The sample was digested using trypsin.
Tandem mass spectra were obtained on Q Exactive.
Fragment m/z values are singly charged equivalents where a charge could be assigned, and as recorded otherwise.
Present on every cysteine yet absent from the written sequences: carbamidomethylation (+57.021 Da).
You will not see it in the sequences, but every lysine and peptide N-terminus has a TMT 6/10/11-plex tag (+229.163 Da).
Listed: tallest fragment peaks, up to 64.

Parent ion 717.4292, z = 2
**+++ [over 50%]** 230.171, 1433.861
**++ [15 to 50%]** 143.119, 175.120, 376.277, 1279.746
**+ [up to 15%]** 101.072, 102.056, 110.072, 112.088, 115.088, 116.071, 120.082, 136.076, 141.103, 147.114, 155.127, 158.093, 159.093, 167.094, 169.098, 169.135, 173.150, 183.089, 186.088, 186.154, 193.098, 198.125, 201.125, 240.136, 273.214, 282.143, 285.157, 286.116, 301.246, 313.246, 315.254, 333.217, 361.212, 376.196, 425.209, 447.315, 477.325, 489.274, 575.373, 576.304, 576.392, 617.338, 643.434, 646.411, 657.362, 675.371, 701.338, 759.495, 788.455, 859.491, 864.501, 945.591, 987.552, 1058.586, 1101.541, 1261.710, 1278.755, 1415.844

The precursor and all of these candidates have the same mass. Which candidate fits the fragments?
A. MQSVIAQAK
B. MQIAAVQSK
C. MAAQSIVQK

Option A: MQSVIAQAK.

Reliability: 99%
Fragment annotation:
mz,ion
101.072,immonium Q
230.171,whole tag
333.217,a1
361.212,b1
376.277,y1
447.315,y2
489.274,b2
575.373,y3
576.304,b3
646.411,y4
657.362,b4-H2O
675.371,b4
759.495,y5
788.455,b5
859.491,b6
945.591,y7
987.552,b7
1058.586,b8
1433.861,parent